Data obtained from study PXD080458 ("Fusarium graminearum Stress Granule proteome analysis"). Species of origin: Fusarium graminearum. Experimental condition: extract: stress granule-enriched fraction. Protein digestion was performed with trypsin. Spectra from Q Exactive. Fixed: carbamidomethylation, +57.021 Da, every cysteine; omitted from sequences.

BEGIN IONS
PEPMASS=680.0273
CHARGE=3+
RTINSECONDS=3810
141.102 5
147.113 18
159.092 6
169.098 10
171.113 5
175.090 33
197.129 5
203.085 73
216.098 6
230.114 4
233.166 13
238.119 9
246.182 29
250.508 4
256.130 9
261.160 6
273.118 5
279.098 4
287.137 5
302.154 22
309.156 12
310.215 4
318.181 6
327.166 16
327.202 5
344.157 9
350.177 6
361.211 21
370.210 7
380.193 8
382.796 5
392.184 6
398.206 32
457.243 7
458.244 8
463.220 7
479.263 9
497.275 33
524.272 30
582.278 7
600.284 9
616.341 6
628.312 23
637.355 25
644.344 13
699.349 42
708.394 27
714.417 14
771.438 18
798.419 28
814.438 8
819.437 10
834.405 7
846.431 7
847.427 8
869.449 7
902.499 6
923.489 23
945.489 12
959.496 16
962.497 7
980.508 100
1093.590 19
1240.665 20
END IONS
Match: MAVPASAAVFLGSQALYDVK
Estimated confidence: 0.99
Elemental formula: C93H148N22O27S; Mass error: -0.2 ppm; Explained intensity: 78%; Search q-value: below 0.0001; Measured neutral mass: 2037.060 Da; Residues whose order the peaks leave open: M1-A2, P4-A7, S13-Q14
Peak annotations: y1 at 147.113 | y2 at 246.182 | y3 at 361.211 | y4 at 524.272 | y5 at 637.355 | y6 at 708.394 | y8 at 923.489 | y9 at 980.508 | y10 at 1093.590 | y11 at 1240.665 | b2 at 203.085 | b3 at 302.154 | b7 at 628.312 | b8 at 699.349 | b9 at 798.419 | b10 at 945.489 | y9-H2O at 962.497 | a2 at 175.090 | PA-CO internal at 141.102 | PA internal at 169.098 | AV internal at 171.113 | VP internal at 197.129 | SQ internal at 216.098 | ASA internal at 230.114 | FL-CO internal at 233.166 | PAS-H2O internal at 238.119 | PAS internal at 256.130 | FL internal at 261.160 | GSQ internal at 273.118 | YD internal at 279.098 | SQA internal at 287.137 | AVF internal at 318.181 | PASA internal at 327.166 | GSQA internal at 344.157 | LYD internal at 392.184 | PASAA internal at 398.206 | ALYD internal at 463.220 | PASAAV internal at 497.275